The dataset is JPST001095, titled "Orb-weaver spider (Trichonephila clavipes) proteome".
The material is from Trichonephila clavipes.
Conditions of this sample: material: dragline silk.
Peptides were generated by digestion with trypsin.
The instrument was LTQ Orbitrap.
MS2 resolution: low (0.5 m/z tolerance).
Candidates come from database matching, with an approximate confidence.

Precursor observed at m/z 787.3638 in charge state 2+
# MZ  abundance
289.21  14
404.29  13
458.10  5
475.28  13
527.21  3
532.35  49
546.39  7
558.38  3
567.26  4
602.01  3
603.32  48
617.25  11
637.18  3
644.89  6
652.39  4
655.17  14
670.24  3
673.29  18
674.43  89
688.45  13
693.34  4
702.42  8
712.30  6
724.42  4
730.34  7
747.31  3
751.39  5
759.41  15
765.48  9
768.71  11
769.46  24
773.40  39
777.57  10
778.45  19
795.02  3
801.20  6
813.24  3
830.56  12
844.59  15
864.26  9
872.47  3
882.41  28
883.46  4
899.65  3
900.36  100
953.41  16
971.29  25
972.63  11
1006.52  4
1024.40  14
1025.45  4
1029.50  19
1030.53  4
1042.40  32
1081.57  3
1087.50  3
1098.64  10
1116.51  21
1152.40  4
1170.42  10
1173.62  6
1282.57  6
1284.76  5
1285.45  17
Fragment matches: y3 +GGR = 289.21, y4 +D = 404.29, y5 +A = 475.28, y6 +G = 532.35, y7 +A = 603.32, y8 +A = 674.43, y9 +V = 773.40, y10 +A = 844.59, y12 +AG = 972.63, y13 +G = 1029.50, y14 +S = 1116.51, y16++ +GD = 644.89, b8 = 673.29, b9 +G = 730.34, b10 +A = 801.20, b11 +V = 900.36, b12 +A = 971.29, b13 +A = 1042.40, b15 +GA = 1170.42, b16 +D = 1285.45, y14-H2O = 1098.64, b6-H2O = 527.21, b8-H2O = 655.17, b9-H2O = 712.30, b11-H2O = 882.41, b12-H2O = 953.41, b13-H2O = 1024.40, b14-H2O = 1081.57, b15-H2O = 1152.40, a11 = 872.47, p-H2O++ = 778.45, b13-H2O isotope = 1025.45, y13 isotope = 1030.53
Best candidate: GLDGDSGAGAVAAGADGGR
Confidence in the match: secure
Could also be: -
Modified residues: none; Monoisotopic mass: 1572.7128 Da; Precursor error: +0.1 ppm; Matched intensity: 77%; Cleavages seen: 13 of 18; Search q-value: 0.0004; From protein: Major ampullate spidroin 3C variant 1 (MaSp3C1, A0A8X7BMM6); Location: 1486-1504; Organism: Trichonephila clavipes; Precursor neutral mass: 1572.713 Da; Order not shown by the fragments: G1-D3, G4-D5, G17-R19